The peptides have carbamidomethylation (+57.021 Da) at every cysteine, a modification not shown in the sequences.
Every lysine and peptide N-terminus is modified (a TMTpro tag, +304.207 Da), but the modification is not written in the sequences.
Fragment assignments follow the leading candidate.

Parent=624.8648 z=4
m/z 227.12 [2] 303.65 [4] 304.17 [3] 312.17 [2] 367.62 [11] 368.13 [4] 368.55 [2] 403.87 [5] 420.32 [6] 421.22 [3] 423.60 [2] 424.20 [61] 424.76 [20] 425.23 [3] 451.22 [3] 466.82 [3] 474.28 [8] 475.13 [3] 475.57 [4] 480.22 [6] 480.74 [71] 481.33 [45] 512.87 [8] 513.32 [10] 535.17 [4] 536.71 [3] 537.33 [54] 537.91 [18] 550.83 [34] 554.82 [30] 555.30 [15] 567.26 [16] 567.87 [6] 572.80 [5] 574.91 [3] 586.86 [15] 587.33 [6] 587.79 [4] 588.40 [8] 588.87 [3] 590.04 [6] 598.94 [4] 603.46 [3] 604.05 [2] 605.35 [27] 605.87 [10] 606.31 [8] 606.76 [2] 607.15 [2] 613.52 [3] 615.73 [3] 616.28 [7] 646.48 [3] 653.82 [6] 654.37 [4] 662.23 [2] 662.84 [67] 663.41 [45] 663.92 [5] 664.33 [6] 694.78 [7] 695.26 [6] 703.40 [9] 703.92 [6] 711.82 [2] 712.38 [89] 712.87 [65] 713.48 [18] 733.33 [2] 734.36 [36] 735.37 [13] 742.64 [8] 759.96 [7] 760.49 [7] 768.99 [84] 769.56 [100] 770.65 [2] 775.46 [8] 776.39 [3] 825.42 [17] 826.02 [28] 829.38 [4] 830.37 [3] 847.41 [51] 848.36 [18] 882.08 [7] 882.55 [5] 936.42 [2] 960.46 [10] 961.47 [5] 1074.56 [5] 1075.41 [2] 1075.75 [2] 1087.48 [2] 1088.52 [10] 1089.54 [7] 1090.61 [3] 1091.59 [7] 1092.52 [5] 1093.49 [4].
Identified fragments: {"y(7)(2+)": 554.82, "y(8)(2+) +T": 605.35, "y(9)(2+) +D": 662.84, "y(10)(2+) +V": 712.38, "y(11)(2+) +L": 768.99, "y(11)(3+)": 513.32, "y(12)(2+) +I": 825.42, "y(12)(3+)": 550.83, "y(13)(2+) +L": 882.08, "b(1) +D": 420.32, "b(2) +D": 535.17, "b(4) +AQ": 734.36, "b(5) +L": 847.41, "b(6) +I": 960.46, "b(8)(2+) +LV": 586.86, "y(10)-18(2+)": 703.40, "b(3)-18 or y(13)(3+)": 588.40, "b(4) 13C": 735.37, "b(5) 13C": 848.36, "b(6) 13C": 961.47}
Best hit: DDAQLILVDTPGLHKPR 99%
Modified residues: only the fixed ones | Observed mass: 2495.430 Da | Order taken from the database: A3-Q4, P11-R17

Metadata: The sample derives from Streptomyces formicae. Conditions of this sample: material: whole-cell biomass; medium: SFM agar; time: 5 days growth. The proteins had been digested by trypsin. Acquired on Orbitrap Eclipse with CID. Low-resolution MS/MS; allow 0.5 m/z on fragment masses.